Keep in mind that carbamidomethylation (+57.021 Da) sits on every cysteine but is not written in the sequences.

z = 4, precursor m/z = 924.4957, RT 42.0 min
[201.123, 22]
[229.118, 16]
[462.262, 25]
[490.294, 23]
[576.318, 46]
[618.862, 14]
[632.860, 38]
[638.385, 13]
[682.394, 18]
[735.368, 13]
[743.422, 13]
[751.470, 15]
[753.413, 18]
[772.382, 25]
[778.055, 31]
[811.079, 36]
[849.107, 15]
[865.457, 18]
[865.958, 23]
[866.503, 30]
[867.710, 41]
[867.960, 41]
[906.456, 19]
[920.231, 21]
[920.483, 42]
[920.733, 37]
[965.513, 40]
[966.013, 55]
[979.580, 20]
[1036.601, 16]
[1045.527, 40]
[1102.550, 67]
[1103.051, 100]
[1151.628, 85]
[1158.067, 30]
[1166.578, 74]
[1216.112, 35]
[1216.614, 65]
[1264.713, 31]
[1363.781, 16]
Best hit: DLPKAVELLGDIVQNCSLEDSQIEKERDVILR (probable)
Theoretical neutral mass: 3693.9247 Da; Mass error: +7.8 ppm; Backbone bonds with an ion: 13 of 31; Species: Homo sapiens; Measured neutral mass: 3693.954 Da; Order taken from the database: D1-L2, P3-E7, S17-L18, E19-D20, S21-R32
Fragment ions:
ion	m/z
a2	201.123
b2	229.118
b9²⁺	490.294
b11²⁺	576.318
b12²⁺	632.860
internal-PKAVEL	638.385
b13²⁺	682.394
y18³⁺	735.368
y12²⁺	743.422
b7	753.413
y19³⁺	778.055
y20³⁺	811.079
y14²⁺	865.457
y14²⁺ iso1	865.958
b8	866.503
p-NH3⁴⁺	920.231
p-NH3⁴⁺ iso1	920.483
p-NH3⁴⁺ iso2	920.733
y16²⁺	965.513
y16²⁺ iso1	966.013
b9	979.580
b10	1036.601
y17²⁺	1045.527
y18²⁺	1102.550
y18²⁺ iso1	1103.051
b11	1151.628
y19-NH3²⁺	1158.067
y19²⁺	1166.578
y20²⁺	1216.112
y20²⁺ iso1	1216.614
b12	1264.713
b13	1363.781

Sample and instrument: Species sampled: Homo sapiens. Recorded for this sample: clinical group: histologically normal; time: fetal; material: ovary; extract: basic reversed-phase peptide fractionation; method: basic reversed-phase fractionation, LTQ Orbitrap Velos; fraction: 13. Protease for the digest: trypsin. For these spectra the fragmentation method was HCD.